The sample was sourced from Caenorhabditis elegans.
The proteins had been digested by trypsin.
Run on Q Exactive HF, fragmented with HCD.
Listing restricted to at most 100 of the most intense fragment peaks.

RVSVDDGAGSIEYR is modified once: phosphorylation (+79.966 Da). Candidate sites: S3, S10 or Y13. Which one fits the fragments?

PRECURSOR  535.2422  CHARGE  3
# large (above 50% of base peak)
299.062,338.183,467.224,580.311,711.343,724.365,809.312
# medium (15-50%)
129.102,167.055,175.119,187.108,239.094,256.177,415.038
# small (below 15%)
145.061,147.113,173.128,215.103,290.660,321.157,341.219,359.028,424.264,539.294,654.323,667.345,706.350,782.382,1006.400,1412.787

Site: S3. Peptide: RVS[Phospho]VDDGAGSIEYR. The signal assigned to y_5 at 667.345, y_6 at 724.365 and b_7 at 809.312 is compatible with S3 and not with S10. ion(s): y_2 at 338.183, y_3 at 467.224 and y_6 at 724.365 | fits: S3 | does not fit: Y13.

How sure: 0.99
Labelled peaks: 175.119 is y_1, 338.183 is y_2, 467.224 is y_3, 580.311 is y_4, 290.660 is y_4²⁺, 667.345 is y_5, 724.365 is y_6, 256.177 is b_2, 809.312 is b_7, 321.157 is y_2-NH3, 706.350 is y_6-H2O, 424.264 is b_4-H3PO4, 539.294 is b_5-H3PO4, 654.323 is b_6-H3PO4, 711.343 is b_7-H3PO4, 782.382 is b_8-H3PO4, 1006.400 is b_10-H2O, 145.061 is int GS, 187.108 is int VD-CO, 215.103 is int VD